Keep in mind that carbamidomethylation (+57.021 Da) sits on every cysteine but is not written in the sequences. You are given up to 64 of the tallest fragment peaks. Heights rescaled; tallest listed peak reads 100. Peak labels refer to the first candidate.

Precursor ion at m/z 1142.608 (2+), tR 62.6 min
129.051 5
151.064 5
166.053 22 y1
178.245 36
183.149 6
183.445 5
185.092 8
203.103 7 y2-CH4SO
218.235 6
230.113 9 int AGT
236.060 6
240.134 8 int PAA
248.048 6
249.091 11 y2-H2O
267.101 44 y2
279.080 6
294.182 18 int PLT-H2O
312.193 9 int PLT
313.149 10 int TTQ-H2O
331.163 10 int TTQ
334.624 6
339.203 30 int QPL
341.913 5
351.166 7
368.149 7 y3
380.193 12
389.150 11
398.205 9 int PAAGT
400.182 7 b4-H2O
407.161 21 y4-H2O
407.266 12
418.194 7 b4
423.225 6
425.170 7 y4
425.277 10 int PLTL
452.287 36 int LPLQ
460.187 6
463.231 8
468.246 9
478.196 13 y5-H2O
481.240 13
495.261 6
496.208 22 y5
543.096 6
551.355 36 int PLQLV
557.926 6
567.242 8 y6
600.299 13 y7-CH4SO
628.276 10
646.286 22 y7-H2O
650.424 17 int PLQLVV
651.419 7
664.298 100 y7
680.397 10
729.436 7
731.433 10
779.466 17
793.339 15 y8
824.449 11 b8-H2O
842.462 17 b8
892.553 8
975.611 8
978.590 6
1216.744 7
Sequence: STTQPLTLPLQLVVEPAAGTTM(+15.99)
Confidence in the match: 90%
Modified residues: oxidation on M22; Chemical formula: C100H170N24O34S; Calculated mass: 2283.2032 Da; Residues the ladder does not order: S1-Q4, P5-L8, P9-V14

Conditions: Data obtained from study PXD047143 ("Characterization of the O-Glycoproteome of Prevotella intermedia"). Organism: Prevotella intermedia ATCC 25611 = DSM 20706. The sample: strain: ATCC 25611. Enzyme: trypsin. Acquisition details: instrument Orbitrap Fusion Lumos, fragmentation HCD.